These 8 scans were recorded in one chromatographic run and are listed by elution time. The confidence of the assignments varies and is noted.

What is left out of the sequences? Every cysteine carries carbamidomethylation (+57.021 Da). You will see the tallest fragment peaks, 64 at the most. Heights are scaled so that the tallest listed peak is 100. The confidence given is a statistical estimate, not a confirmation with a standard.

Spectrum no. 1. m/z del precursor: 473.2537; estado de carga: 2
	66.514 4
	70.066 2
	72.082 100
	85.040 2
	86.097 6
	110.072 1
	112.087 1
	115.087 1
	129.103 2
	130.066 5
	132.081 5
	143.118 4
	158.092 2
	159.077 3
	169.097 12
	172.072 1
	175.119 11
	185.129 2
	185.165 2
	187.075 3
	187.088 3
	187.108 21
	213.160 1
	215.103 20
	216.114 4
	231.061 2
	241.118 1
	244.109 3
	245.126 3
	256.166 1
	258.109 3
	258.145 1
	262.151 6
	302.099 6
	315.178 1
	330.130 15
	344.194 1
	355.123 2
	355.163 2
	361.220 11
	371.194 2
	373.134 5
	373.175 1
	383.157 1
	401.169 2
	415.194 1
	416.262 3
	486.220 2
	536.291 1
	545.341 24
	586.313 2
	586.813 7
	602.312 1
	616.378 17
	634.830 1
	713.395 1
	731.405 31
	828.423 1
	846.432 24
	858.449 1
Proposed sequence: VDDAALVSR
Confidence in the match: very strong
Other contenders: nothing close
Explained intensity: 80%
Protein match: Adenylate kinase (adk, A1B049)
Neutral mass: 944.493 Da
Fragment assignments: 72.082 (Imm-V) | 731.405 (y(7)+) | 846.432 (y(8)+) | 545.341 (y(5)+) | 187.108 (a(2)+) | 215.103 (b(2)+) | 616.378 (y(6)+) | 330.130 (b(3)+) | 361.220 (y(3)+) | 175.119 (y(1)+) | 262.151 (y(2)+) | 302.099 (int(DDA)) | 86.097 (Imm-L/I) | 373.134 (int(DDAA)) | 258.109 (int(DAA)) | 245.126 (y(2)-NH3+) | 158.092 (y(1)-NH3+) | 371.194 (int(DAAL)) | 231.061 (int(DD)) | 401.169 (b(4)+) | 185.129 (int(AL)) | 185.165 (int(LV-CO)) | 344.194 (y(3)-NH3+) | 828.423 (y(8)-H2O+) | 256.166 (int(AAL)) | 112.087 (Imm-R-NH3) | 383.157 (b(4)-H2O+) | 373.175 (a(4)+) | 713.395 (y(7)-H2O+) | 213.160 (int(LV))

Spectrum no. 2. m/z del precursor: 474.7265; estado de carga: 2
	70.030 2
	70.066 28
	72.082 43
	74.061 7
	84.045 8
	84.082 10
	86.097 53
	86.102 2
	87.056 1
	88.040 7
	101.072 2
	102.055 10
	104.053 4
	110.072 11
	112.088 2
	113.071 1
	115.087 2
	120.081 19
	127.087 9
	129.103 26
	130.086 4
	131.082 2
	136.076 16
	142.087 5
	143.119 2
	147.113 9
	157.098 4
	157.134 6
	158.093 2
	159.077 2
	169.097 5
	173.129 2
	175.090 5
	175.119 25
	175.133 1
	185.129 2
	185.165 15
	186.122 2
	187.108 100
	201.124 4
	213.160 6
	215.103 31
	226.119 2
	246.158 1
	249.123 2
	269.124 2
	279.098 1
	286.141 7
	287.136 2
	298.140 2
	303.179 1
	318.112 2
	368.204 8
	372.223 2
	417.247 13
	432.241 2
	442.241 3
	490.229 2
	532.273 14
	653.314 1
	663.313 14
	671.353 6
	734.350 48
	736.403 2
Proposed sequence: DVAMDLER
Confidence in the match: very strong
Other contenders: nothing close
Explained intensity: 61%
Protein match: Lipopolysaccharide export system ATP-binding protein LptB (Pden_2605, A1B598)
Neutral mass: 947.438 Da
Fragment assignments: 187.108 (a(2)+) | 86.097 (Imm-L/I) | 734.350 (y(6)+) | 72.082 (Imm-V) | 215.103 (b(2)+) | 175.119 (y(1)+) | 663.313 (y(5)+) | 532.273 (y(4)+) | 417.247 (y(3)+) | 102.055 (Imm-E) | 84.045 (Imm-E-H2O) | 286.141 (b(3)+) | 88.040 (a(1)+) | 104.053 (Imm-M) | 287.136 (y(2)-NH3+) | 318.112 (int(AMD)) | 112.088 (Imm-R-NH3) | 158.093 (y(1)-NH3+)

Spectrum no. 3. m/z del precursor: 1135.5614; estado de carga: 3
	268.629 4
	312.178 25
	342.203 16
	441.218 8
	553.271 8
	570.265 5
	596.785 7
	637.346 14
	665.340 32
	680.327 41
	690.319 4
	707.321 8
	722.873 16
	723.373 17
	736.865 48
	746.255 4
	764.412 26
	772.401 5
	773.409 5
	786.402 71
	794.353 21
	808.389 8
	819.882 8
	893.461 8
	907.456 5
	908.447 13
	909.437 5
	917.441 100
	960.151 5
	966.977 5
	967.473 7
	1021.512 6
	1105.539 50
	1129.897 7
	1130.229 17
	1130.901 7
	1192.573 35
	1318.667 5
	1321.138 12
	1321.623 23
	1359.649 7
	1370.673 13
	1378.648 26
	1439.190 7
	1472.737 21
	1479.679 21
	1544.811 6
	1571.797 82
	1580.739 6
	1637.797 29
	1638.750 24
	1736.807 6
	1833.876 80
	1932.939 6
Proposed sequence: LVEWHVEQGSHGLVPVGTTGESPTLSHEEHR
Confidence in the match: very strong
Other contenders: nothing close
Explained intensity: 88%
Protein match: 4-hydroxy-tetrahydrodipicolinate synthase (dapA, A1AZX2)
Neutral mass: 3403.662 Da
Fragment assignments: 917.441 (y(17)++) | 1571.797 (b(14)+) | 1833.876 (y(17)+) | 786.402 (b(14)++) | 1105.539 (y(9)+) | 736.865 (b(13)++) | 680.327 (b(12)++) | 1192.573 (y(10)+) | 665.340 (b(5)+) | 1637.797 (y(30)-NH3++) | 1378.648 (y(12)+) | 764.412 (b(6)+) | 312.178 (y(2)+) | 1321.623 (y(11)+) | 794.353 (y(6)+) | 1472.737 (b(13)+) | 1479.679 (y(13)+) | 1130.229 (prec-NH3+++ iso1) | 342.203 (b(3)+) | 637.346 (a(5)+) | 908.447 (y(17)-H2O++) | 1370.673 (y(26)++) | 1321.138 (y(25)++) | 893.461 (b(7)+) | 441.218 (y(3)+) | 553.271 (y(9)++) | 707.321 (y(5)+) | 596.785 (y(10)++) | 1439.190 (y(27)++) | 1359.649 (b(12)+) | 967.473 (y(18)++ iso1) | 1129.897 (prec-NH3+++) | 1021.512 (b(8)+) | 1580.739 (y(14)+) | 1932.939 (y(18)+) | 1736.807 (y(16)+) | 966.977 (y(18)++) | 570.265 (y(4)+)

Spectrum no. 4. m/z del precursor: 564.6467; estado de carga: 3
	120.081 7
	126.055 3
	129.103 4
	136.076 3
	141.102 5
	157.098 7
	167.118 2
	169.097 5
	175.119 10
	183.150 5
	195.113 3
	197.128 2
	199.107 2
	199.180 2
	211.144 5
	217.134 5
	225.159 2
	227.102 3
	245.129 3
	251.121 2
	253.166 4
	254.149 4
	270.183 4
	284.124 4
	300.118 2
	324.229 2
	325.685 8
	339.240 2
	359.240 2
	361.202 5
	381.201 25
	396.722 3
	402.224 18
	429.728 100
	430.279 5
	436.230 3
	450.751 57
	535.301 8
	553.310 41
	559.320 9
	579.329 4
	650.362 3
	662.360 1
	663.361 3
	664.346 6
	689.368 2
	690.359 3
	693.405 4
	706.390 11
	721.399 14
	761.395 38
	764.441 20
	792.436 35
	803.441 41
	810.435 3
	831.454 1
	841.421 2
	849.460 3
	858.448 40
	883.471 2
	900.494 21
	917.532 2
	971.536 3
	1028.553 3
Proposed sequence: LRPADPAAPPFEALAR
Confidence in the match: very strong
Other contenders: nothing close
Explained intensity: 55%
Protein match: Thiamine pyrimidine synthase (Pden_4039, A1B9B1)
Neutral mass: 1690.918 Da
Fragment assignments: 450.751 (y(8)++) | 553.310 (b(5)+) | 803.441 (y(7)+) | 792.436 (b(8)+) | 900.494 (y(8)+) | 764.441 (a(8)+) | 402.224 (y(7)++) | 721.399 (b(7)+) | 706.390 (y(6)+) | 175.119 (y(1)+) | 559.320 (y(5)+) | 325.685 (b(6)++) | 535.301 (b(5)-H2O+) | 120.081 (Imm-F) | 430.279 (y(4)+) | 169.097 (int(PA)) | 141.102 (int(PA-CO)) | 217.134 (int(PF-CO)) | 361.202 (b(7)++) | 253.166 (b(2)-NH3+) | 284.124 (int(PAD)) | 693.405 (a(7)+) | 195.113 (int(PP)) | 245.129 (int(PF)) | 971.536 (y(9)+) | 396.722 (b(8)++) | 650.362 (b(6)+) | 689.368 (y(6)-NH3+) | 883.471 (y(8)-NH3+) | 167.118 (int(PP-CO)) | 359.240 (y(3)+)
Probable co-eluting peptide: VGLPPEVFNR [z=2] - 157.098 (b(2)+) | 270.183 (b(3)+) | 436.230 (y(3)+) | 664.346 (y(5)+) | 761.395 (y(6)+) | 858.448 (y(7)+) | 1028.553 (y(9)+)

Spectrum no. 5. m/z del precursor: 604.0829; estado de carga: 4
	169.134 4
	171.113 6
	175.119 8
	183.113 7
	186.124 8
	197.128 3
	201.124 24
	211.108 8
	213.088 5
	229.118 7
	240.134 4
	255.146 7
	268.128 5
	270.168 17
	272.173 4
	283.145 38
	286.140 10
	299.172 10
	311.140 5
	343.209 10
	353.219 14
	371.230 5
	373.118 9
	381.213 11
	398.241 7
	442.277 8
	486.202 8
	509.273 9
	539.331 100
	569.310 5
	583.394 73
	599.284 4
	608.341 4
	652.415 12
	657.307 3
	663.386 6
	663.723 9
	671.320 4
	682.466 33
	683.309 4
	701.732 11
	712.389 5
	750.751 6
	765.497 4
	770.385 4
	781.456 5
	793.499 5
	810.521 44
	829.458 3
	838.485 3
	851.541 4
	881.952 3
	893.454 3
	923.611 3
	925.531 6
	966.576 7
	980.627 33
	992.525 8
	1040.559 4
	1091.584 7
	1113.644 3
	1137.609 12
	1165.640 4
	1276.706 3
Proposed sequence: YFDTRPLVVGKPDCLLPVAPR
Confidence in the match: very strong
Other contenders: nothing close
Explained intensity: 49%
Protein match: Type III pantothenate kinase (coaX, A1B477)
Neutral mass: 2412.302 Da
Fragment assignments: 539.331 (y(5)+) | 283.145 (a(2)+) | 270.168 (y(5)++) | 1137.609 (y(10)+) | 652.415 (y(6)+) | 701.732 (y(19)+++) | 343.209 (y(3)+) | 663.723 (y(18)+++ iso1) | 373.118 (int(PDC)) | 442.277 (y(4)+) | 992.525 (b(8)+) | 186.124 (int(GK)) | 175.119 (y(1)+) | 486.202 (int(PDCL)) | 255.146 (y(2)-NH3+) | 1091.584 (b(9)+) | 925.531 (y(8)+) | 171.113 (int(VA)) | 750.751 (y(20)+++) | 663.386 (y(18)+++) | 569.310 (y(10)++) | 213.088 (int(PD)) | 311.140 (b(2)+) | 683.309 (b(5)+) | 169.134 (int(PV-CO)) | 765.497 (y(7)+) | 272.173 (y(2)+) | 599.284 (int(PDCLL)) | 1040.559 (y(9)+) | 893.454 (b(7)+) | 1276.706 (b(11)+) | 197.128 (int(PV))

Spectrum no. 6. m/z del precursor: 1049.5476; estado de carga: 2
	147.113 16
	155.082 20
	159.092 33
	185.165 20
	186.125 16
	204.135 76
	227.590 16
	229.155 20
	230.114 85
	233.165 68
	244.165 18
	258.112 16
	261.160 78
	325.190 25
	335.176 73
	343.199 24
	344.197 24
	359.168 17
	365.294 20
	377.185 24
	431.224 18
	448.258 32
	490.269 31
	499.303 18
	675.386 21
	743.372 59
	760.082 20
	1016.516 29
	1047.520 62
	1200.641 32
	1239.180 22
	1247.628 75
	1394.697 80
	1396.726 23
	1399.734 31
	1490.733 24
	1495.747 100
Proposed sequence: LFTQLTFTVDQENLLMGK
Confidence in the match: very strong
Other contenders: nothing close
Explained intensity: 67%
Protein match: Substrate-binding region of ABC-type glycine betaine transport system (Pden_2285, A1B4D2)
Neutral mass: 2097.081 Da
Fragment assignments: 1495.747 (y(13)+) | 230.114 (int(TQ)) | 1394.697 (y(12)+) | 261.160 (b(2)+) | 204.135 (y(2)+) | 1247.628 (y(11)+) | 335.176 (y(3)+) | 233.165 (a(2)+) | 1047.520 (y(9)+) | 448.258 (y(4)+) | 490.269 (b(4)+) | 325.190 (int(TQL-H2O)) | 377.185 (int(FTQ)) | 343.199 (int(TQL)) | 344.197 (b(3)-H2O+) | 675.386 (y(6)+) | 147.113 (y(1)+) | 186.125 (y(2)-H2O+)

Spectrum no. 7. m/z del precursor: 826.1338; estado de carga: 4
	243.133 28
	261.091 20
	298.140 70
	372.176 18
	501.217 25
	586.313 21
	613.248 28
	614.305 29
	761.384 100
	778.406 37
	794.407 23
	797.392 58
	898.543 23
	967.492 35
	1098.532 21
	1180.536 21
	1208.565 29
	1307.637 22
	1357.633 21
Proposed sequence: IEEEISQLPAEEADMFLEEMGLHEAGLDR
Confidence in the match: strong
Other contenders: nothing close
Explained intensity: 53%
Protein match: Ribosome-binding ATPase YchF (ychF, A1AYV4)
Neutral mass: 3300.506 Da
Fragment assignments: 298.140 (int(PAE)) | 797.392 (y(7)+) | 967.492 (y(9)+) | 614.305 (b(5)+) | 243.133 (b(2)+) | 613.248 (int(PAEEAD)) | 501.217 (b(4)+) | 1180.536 (y(21)++) | 1098.532 (y(10)+) | 372.176 (b(3)+)

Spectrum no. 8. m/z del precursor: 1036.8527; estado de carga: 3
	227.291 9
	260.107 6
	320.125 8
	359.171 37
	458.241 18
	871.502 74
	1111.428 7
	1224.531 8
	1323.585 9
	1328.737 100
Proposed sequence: DFGFADESNQIVVMAGVPFNVPGTTNILR
Confidence in the match: weak
Other contenders: nothing close
Neutral mass: 3107.536 Da
Fragment assignments: 1328.737 (y(12)+) | 871.502 (y(8)+) | 359.171 (int(PFN)) | 458.241 (int(VPFN)) | 1323.585 (b(12)+) | 1224.531 (b(11)+) | 320.125 (b(3)+) | 1111.428 (b(10)+) | 260.107 (int(MAG))

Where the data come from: Taxon: Paracoccus denitrificans PD1222. Conditions of this sample: strain: PD1222; material: cells; time: mid-exponential phase; extract: SDS lysate, tryptic peptides (SP3). The sample was digested using trypsin. Measured on Q Exactive.